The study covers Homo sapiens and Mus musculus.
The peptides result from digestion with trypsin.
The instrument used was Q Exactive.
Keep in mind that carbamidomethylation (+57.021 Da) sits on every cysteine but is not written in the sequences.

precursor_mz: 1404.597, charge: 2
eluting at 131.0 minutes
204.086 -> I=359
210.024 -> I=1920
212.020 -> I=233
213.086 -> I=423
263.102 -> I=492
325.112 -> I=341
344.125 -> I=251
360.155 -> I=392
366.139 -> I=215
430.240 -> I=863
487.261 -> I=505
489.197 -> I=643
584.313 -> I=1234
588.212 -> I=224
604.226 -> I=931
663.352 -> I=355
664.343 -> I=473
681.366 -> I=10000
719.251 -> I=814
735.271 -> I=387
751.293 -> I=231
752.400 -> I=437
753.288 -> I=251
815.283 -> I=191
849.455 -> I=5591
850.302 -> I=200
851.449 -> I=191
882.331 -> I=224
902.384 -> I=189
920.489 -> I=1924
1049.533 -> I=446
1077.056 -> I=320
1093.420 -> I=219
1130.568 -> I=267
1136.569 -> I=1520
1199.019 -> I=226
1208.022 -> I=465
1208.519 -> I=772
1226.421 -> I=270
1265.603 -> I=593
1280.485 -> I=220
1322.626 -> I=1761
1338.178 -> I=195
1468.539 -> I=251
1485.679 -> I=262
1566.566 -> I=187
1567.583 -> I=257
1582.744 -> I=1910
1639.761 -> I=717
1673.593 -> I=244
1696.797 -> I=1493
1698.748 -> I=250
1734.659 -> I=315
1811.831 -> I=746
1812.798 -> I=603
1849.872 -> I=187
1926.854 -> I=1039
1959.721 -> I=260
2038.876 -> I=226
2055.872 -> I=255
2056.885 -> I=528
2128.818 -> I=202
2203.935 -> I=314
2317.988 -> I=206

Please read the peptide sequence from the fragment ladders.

Charge 2+ and m/z 1404.597 put the neutral mass of the precursor at 2807.179 Da.

Reading from the C-terminal end, the y series starts at water plus a proton (19.018):
y? 430.240: +411.222 = a gap, left open
y? 487.261: +57.021 = G
y? 584.313: +97.052 = P
y? 681.366: +97.053 = P
y? 752.400: +71.034 = A
y? 849.455: +97.055 = P
y? 920.489: +71.034 = A
y? 1049.533: +129.044 = E
y? 1136.569: +87.036 = S
y? 1265.603: +129.034 = E
y? 1322.626: +57.023 = G
y? 1485.679: +163.053 = Y
y? 1582.744: +97.065 = P
y? 1639.761: +57.017 = G
y? 1696.797: +57.036 = G
y? 1811.831: +115.034 = D
y? 1926.854: +115.023 = D
y? 2317.988: +391.134 = a gap, left open
Spacing between the final y ion and MH+: 490.20 = a gap, left open

From a start of one proton (1.007), the b ions read from the N-terminal end:
b2 263.102: +262.095 = tentatively D + F, or M + M, order unknown
b? 753.288: +490.186 = a gap, left open
b? 882.331: +129.043 = E
b? 1226.421: +344.090 = a gap, left open
b? 1959.721: +733.300 = a gap, left open

Between the cleavages of b 263.102 and y 2317.988, by the precursor mass: 228.10 = tentatively D + L/I, or E + V, or M + P, or N + N, order unknown
Between the cleavages of b 753.288 and y 2317.988, by the precursor mass: 262.08 = tentatively D + F, or D + M(+15.99), or M + M, order unknown

These singly charged ions give only part of the sequence: <gap 262.095><gap 228.10><gap 262.08>EDDGGPYGESEAPAPPG<gap 411.222>.

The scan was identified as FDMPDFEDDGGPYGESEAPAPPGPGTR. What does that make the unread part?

262.095: FD, 262.095 by calculation
228.10: MP, 228.093 by calculation
262.08: DF, 262.095 by calculation
411.222: PGTR, 411.223 by calculation
Total: 2807.166 Da calculated, 2807.179 Da from the precursor.

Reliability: 99%
Ion assignments:
internal-PD	213.086
b2	263.102
internal-DMP	344.125
internal-PDF	360.155
y4	430.240
y5	487.261
internal-PDFE	489.197
y6	584.313
b5-H2O	588.212
internal-PDFED	604.226
y7-H2O	663.352
y7-NH3	664.343
y7	681.366
internal-PDFEDD	719.251
b6-H2O	735.271
y8	752.400
b6	753.288
y9	849.455
b7	882.331
y10	920.489
y11	1049.533
y12	1136.569
y24-H2O^2	1199.019
y24^2	1208.022
y24^2 M+1	1208.519
b11	1226.421
y13	1265.603
y14	1322.626
b13-H2O	1468.539
y15	1485.679
y16	1582.744
y17	1639.761
y18	1696.797
y19	1811.831
y20	1926.854
b18	1959.721
y21-NH3	2038.876
y21	2055.872
y21 M+1	2056.885
y23	2317.988